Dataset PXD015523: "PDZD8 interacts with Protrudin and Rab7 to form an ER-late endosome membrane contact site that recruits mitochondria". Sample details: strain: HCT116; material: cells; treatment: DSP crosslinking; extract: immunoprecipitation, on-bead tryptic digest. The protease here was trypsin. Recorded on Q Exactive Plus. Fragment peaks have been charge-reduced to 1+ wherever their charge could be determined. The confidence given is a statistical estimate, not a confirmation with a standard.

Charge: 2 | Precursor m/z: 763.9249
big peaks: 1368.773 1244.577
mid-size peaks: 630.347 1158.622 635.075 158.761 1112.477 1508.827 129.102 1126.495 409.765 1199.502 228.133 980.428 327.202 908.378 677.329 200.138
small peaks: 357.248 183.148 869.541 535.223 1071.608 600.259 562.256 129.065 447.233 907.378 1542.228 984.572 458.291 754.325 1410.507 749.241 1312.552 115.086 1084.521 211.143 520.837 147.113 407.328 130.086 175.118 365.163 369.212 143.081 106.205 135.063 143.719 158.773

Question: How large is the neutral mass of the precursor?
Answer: Applying (m/z − 1.00728) × 2 yields 1525.835 Da.

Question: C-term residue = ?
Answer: K = lysine.

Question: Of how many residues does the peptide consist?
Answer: It has 15 residues.

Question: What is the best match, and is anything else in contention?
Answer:
1. ASPLSSDSPVKTPIK (almost certain, 99%)

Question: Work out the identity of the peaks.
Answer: 129.102 [y(1)-H2O], 130.086 [y(1)-NH3], 147.113 [y(1)], 183.148 [int PL-CO], 211.143 [int PL], 228.133 [a(3)], 327.202 [int KTP], 357.248 [y(3)], 369.212 [b(4)], 458.291 [y(4)], 869.541 [y(8)], 984.572 [y(9)], 1071.608 [y(10)], 1158.622 [y(11)], 1368.773 [y(13)]

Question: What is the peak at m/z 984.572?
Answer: Assignment for m/z 984.572: y(9), i.e. the last 9 residues (DSPVKTPIK), charge 1+.

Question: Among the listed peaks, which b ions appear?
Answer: b4.